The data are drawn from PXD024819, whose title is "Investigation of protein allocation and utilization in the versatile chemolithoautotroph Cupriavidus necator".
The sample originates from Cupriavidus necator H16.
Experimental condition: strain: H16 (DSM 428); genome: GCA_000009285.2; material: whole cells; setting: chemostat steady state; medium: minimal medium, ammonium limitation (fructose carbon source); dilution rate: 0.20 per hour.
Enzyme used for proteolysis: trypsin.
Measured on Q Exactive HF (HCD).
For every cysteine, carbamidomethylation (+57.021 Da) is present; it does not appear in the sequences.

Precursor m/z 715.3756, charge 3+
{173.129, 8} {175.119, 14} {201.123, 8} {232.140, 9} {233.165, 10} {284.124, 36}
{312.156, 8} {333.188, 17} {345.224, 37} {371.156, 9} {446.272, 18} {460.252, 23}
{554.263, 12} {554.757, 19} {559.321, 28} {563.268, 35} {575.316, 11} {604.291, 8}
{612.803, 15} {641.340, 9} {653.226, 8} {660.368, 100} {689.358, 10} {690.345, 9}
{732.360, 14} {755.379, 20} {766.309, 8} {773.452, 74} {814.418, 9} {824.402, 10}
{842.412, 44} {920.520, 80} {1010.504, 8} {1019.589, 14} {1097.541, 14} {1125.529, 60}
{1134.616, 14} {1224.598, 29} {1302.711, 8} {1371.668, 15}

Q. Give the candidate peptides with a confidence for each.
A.
  IRNEGANSPADVFITVDIGR (confident)

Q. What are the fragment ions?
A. 660.368 [y6], 920.520 [y8], 773.452 [y7], 1125.529 [b11], 842.412 [b8], 345.224 [y3], 284.124 [internal PAD], 563.268 [b11(2+)], 1224.598 [b12], 559.321 [y5], 460.252 [y4], 755.379 [b7], 554.757 [b11-NH3(2+)], 1371.668 [b13], 612.803 [b12(2+)], 1134.616 [y10], 175.119 [y1], 1019.589 [y9], 1097.541 [a11], 554.263 [b11-H2O(2+)], 824.402 [b8-H2O], 641.340 [b6], 232.140 [y2], 371.156 [internal SPAD], 814.418 [a8], 604.291 [b12-NH3(2+)], 201.123 [internal TV], 173.129 [internal TV-CO], 1302.711 [y12], 1010.504 [b10]

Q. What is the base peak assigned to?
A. What appears at m/z 660.368 is y6, namely the last 6 residues (TVDIGR), charge 1+.

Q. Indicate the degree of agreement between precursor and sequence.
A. The error is +1.3 ppm, given a calculated m/z of 715.3747.

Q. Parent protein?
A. ABC-type transporter, periplasmic component: FeTfamily (H16_A0759, Q0KDL4), residues 71 to 90.